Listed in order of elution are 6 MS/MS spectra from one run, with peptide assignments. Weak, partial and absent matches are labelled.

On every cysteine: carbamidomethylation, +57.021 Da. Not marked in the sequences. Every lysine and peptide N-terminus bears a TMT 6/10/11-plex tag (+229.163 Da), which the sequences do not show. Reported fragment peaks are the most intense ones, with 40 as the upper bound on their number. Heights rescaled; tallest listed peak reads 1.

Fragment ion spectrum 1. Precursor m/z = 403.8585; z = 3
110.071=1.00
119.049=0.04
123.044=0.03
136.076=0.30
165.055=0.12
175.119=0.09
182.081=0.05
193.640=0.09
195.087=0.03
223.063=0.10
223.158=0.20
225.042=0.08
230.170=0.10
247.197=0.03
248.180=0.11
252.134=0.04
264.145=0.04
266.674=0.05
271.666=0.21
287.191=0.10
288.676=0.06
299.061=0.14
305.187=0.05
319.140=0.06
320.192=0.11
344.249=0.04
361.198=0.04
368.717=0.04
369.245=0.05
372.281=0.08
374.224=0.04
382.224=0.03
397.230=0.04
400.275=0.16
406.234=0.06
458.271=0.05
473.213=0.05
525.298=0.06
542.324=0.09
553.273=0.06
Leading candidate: unidentified

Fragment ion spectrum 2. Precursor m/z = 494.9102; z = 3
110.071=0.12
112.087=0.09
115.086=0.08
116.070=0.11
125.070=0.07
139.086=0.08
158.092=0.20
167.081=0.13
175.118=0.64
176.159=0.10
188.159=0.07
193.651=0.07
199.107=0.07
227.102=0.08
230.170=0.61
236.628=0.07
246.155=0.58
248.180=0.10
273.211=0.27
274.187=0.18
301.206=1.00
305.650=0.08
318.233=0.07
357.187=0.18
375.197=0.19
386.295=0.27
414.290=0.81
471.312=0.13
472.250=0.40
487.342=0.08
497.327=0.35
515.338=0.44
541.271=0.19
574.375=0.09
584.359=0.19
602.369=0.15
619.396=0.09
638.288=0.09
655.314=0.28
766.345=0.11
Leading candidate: AITSQNS[Phospho]PEAR
Confidence in the match: high, 99%
Intensity explained: 81%; Cleavages seen: 8 of 10; Taxon: Homo sapiens
Annotation: 175.118 y1, 246.155 y2, 375.197 y3, 472.250 y4, 236.628 y4++, 301.206 b1, 414.290 b2, 515.338 b3, 602.369 b4, 158.092 y1-NH3, 357.187 y3-H2O, 541.271 y5-H3PO4, 655.314 y6-H3PO4, 497.327 b3-H2O, 584.359 b4-H2O, 273.211 a1, 386.295 a2, 487.342 a3, 574.375 a4, 199.107 internal PE-CO, 227.102 internal PE, 112.087 imm(R-NH3), 230.170 whole tag

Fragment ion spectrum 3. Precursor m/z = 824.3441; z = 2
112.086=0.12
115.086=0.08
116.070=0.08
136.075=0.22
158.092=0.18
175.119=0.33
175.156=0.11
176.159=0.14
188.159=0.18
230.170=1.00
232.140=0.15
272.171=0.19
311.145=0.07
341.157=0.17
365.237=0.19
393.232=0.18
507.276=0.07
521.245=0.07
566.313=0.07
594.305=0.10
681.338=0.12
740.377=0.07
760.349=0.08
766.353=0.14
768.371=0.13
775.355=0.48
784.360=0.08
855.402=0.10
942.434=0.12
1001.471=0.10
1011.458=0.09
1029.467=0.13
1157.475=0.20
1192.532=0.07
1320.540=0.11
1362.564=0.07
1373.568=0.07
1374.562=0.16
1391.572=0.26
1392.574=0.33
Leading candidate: YGGSSSSSSYGS[Phospho]GR
Confidence in the match: high, 98%
Intensity explained: 65%; Cleavages seen: 11 of 13
Annotation: 175.119 y1, 232.140 y2, 393.232 b1, 507.276 b3, 594.305 b4, 681.338 b5, 768.371 b6, 855.402 b7, 942.434 b8, 1029.467 b9, 1192.532 b10, 158.092 y1-NH3, 521.245 y5-H3PO4, 1157.475 y13-H3PO4, 1011.458 b9-H2O, 365.237 a1, 566.313 a4, 740.377 a6, 1001.471 a9, 775.355 precursor-H3PO4++, 112.086 imm(R-NH3), 136.075 imm(Y), 230.170 whole tag

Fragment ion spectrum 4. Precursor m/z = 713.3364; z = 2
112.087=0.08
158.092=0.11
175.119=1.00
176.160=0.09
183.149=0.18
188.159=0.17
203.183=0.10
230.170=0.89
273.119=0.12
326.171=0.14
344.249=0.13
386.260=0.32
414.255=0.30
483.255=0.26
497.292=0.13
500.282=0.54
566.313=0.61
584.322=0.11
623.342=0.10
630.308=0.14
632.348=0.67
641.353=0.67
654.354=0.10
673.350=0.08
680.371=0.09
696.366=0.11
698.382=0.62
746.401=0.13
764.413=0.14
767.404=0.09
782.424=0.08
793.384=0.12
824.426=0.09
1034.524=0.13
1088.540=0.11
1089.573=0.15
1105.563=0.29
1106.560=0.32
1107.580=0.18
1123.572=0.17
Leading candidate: PSM[Oxidation]S[Phospho]PTPLDR
Confidence in the match: high, 99%
Intensity explained: 49%; Cleavages seen: 4 of 9; Taxon: Homo sapiens
Annotation: 175.119 y1, 500.282 y4, 698.382 y6, 414.255 b2, 158.092 y1-NH3, 273.119 y2-NH3, 483.255 y4-NH3, 680.371 y6-H2O, 767.404 y7-H3PO4, 497.292 b3-CH4SO, 630.308 b4-H3PO4, 386.260 a2, 326.171 internal PLD, 112.087 imm(R-NH3), 230.170 whole tag

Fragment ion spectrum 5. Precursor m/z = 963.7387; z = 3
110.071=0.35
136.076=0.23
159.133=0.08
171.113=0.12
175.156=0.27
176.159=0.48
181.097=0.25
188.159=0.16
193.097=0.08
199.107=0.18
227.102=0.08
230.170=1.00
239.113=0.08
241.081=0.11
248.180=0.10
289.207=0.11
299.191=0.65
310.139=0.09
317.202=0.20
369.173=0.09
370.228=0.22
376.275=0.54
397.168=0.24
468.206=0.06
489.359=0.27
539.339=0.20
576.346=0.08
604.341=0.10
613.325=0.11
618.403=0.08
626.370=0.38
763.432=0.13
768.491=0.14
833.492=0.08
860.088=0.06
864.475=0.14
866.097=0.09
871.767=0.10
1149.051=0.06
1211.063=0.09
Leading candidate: S[Phospho]PGY[Phospho]ESESSRYES[Phospho]QNTELK
Confidence in the match: very low, 15%
Alternative assignments: S[Phospho]PGY[Phospho]ES[Phospho]ESSRYESQNTELK (very low, 10%); S[Phospho]PGY[Phospho]ESES[Phospho]SRYESQNTELK (very low, 10%); S[Phospho]PGY[Phospho]ESESS[Phospho]RYESQNTELK (very low, 10%); anything else (low, 55%)
These differ only in where the modification sits.
Annotation for the first candidate: 376.275 y1, 489.359 y2, 618.403 y3, 833.492 y5, 397.168 b1, 369.173 a1, 136.076 imm(Y), 230.170 whole tag

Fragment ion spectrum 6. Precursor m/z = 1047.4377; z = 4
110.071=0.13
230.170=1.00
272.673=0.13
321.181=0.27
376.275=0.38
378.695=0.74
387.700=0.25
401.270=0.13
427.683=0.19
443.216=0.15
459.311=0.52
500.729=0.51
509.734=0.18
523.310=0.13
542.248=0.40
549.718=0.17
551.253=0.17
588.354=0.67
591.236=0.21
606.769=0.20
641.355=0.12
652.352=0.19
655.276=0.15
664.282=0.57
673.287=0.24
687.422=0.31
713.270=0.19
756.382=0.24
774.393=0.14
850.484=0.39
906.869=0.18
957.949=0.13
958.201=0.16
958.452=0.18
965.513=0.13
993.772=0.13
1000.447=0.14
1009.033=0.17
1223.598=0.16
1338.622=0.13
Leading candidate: GRES[Phospho]DEDTEDAS[Phospho]ETDLAKHDEEDY[Phospho]VEM[Oxidation]K
Confidence in the match: very low, 20%
Alternative assignments: GRES[Phospho]DEDTEDAS[Phospho]ET[Phospho]DLAKHDEEDYVEM[Oxidation]K (very low, 20%); GRES[Phospho]DEDTEDASET[Phospho]DLAKHDEEDY[Phospho]VEM[Oxidation]K (very low, 15%); GRES[Phospho]DEDT[Phospho]EDASETDLAKHDEEDY[Phospho]VEM[Oxidation]K (very low, 10%); anything else (very low, 35%)
These differ only in where the modification sits.
Annotation for the first candidate: 376.275 y1, 523.310 y2, 652.352 y3, 427.683 b5++, 549.718 b7++, 459.311 y2-CH4SO, 588.354 y3-CH4SO, 687.422 y4-CH4SO, 641.355 b4-H3PO4, 321.181 b4-H3PO4++, 756.382 b5-H3PO4, 378.695 b5-H3PO4++, 443.216 b6-H3PO4++, 1000.447 b7-H3PO4, 500.729 b7-H3PO4++, 551.253 b8-H3PO4++, 591.236 b8-H2O++, 673.287 b10-H3PO4++, 713.270 b10-H2O++, 110.071 imm(H), 230.170 whole tag

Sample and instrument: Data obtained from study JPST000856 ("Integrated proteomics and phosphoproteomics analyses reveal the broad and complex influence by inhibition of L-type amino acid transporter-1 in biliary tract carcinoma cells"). Organism(s): Homo sapiens. Sample details: strain: KKU-100; material: biliary tract cancer cells; extract: IMAC phosphopeptide enrichment. The protease used was trypsin. Measured on Q Exactive.